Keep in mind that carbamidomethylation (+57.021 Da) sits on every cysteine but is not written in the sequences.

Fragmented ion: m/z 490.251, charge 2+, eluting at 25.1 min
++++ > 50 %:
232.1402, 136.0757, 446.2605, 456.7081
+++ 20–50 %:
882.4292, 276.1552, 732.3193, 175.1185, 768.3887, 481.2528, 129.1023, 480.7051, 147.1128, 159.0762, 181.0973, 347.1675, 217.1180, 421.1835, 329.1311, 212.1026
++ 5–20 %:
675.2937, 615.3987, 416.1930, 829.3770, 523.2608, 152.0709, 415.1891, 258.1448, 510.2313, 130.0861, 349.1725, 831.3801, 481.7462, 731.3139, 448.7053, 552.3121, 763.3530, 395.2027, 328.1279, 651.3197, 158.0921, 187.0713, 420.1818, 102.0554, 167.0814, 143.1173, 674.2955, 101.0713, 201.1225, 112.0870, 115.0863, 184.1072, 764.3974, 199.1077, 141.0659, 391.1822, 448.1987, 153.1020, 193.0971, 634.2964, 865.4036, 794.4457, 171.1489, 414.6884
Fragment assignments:
  175.1185 y1
  232.1402 y2
  395.2027 y3
  523.2608 y4
  651.3197 y5
  764.3974 y6
  158.0921 y1-17
  634.2964 y5-17
  101.0713 a1
  112.0870 immonium R-17
  136.0757 immonium Y
Peptide: QSLQQYGR (prob. 0.99)
Formula: C41H66N14O14 | Calculated monoisotopic mass: 978.4883 Da | Share of listed intensity explained: 22% | Bond coverage: 6 of 7 | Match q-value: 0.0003 | Order not fixed by the main ion series: Q1-S2

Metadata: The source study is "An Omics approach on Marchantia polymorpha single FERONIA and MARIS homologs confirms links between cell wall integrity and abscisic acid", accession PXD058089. Derived from Marchantia polymorpha. The sample: run type: fraction series; material: thallus with rhizoids; pooled conditions: Tak-1, Tak-2, Mpfer-1, Mpmri-1; extract: strong cation exchange fractionation; fraction: SCX fraction 7. Digested with trypsin. The instrument was Q Exactive Plus, and the fragmentation method was HCD.